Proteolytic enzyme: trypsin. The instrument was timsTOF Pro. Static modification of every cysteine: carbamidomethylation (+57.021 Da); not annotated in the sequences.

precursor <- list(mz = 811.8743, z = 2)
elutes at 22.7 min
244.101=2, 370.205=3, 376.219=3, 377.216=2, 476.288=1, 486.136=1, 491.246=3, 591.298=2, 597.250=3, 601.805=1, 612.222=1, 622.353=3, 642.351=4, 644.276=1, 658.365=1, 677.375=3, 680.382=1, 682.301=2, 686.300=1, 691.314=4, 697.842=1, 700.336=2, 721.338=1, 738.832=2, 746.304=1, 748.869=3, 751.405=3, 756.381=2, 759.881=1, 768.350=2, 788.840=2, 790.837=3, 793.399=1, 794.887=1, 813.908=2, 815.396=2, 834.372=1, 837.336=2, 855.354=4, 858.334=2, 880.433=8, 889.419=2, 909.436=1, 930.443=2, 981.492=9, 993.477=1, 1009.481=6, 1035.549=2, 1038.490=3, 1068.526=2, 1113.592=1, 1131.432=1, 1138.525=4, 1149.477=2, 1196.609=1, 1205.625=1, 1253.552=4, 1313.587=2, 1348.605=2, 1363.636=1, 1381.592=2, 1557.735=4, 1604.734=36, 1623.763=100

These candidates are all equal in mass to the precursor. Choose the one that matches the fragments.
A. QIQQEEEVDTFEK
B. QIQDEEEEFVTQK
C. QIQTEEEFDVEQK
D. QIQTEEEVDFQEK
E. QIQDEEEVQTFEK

Selected: B, QIQDEEEEFVTQK.

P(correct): 0.99
Assigned peaks: 370.21 is b3 | 376.22 is y3 | 597.25 is b5-NH3 | 622.35 is y5 | 682.30 is y11-H2O++ | 691.31 is y11++ | 738.83 is y12-H2O++ | 751.41 is y6 | 880.43 is y7 | 1009.48 is y8 | 1131.43 is b9-NH3 | 1138.53 is y9 | 1253.55 is y10 | 1348.61 is b11 | 1381.59 is y11